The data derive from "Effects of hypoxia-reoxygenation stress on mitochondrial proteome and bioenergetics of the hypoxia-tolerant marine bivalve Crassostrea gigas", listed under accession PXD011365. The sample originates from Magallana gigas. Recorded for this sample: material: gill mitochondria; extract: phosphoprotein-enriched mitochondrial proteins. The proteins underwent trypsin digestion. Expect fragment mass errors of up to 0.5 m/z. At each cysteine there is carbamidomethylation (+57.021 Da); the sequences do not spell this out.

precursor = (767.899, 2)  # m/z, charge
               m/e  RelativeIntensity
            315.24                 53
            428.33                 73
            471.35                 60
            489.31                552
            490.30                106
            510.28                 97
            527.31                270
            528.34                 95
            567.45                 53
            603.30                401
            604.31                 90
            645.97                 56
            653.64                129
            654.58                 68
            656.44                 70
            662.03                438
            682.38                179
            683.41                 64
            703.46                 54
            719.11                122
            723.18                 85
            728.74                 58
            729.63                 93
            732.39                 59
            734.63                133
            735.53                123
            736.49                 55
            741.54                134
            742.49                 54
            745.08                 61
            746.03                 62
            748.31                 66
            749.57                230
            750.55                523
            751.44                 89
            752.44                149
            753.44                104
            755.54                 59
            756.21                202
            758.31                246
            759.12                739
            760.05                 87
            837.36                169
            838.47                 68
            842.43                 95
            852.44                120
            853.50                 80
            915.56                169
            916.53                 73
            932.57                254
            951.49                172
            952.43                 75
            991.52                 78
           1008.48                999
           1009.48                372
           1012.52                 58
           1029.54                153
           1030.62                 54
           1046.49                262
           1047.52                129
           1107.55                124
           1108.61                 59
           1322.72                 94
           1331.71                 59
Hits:
* VITNVGNAYNPSTGK 0.99
PTMs: none | Formula: C66H107N19O23 | Bonds covered: 8 of 14 | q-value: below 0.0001 | Neutral mass: 1533.783 Da | Residues the ladder does not order: V1-I2, T3-N4, A8-Y9, P11-T13, G14-K15
Assignments: b(4) = 428.33 | y(5)-H2O = 471.35 | y(5) = 489.31 | y(5) isotope = 490.30 | b(5)-NH3 = 510.28 | b(5) = 527.31 | b(5) isotope = 528.34 | b(6)-NH3 = 567.45 | y(6) = 603.30 | y(6) isotope = 604.31 | y(13)++ = 662.03 | y(7)-H2O = 748.31 | b(8)-NH3 = 752.44 | prec-H2O++ = 759.12 | y(8) = 837.36 | y(8) isotope = 838.47 | b(9)-NH3 = 915.56 | b(9)-NH3 isotope = 916.53 | b(9) = 932.57 | y(9) = 951.49 | y(9) isotope = 952.43 | y(10)-NH3 = 991.52 | y(10) = 1008.48 | y(10) isotope = 1009.48 | b(10)-NH3 = 1029.54 | b(10)-NH3 isotope = 1030.62 | b(10) = 1046.49 | b(10) isotope = 1047.52 | y(11) = 1107.55 | y(11) isotope = 1108.61 | y(13) = 1322.72 | b(13) = 1331.71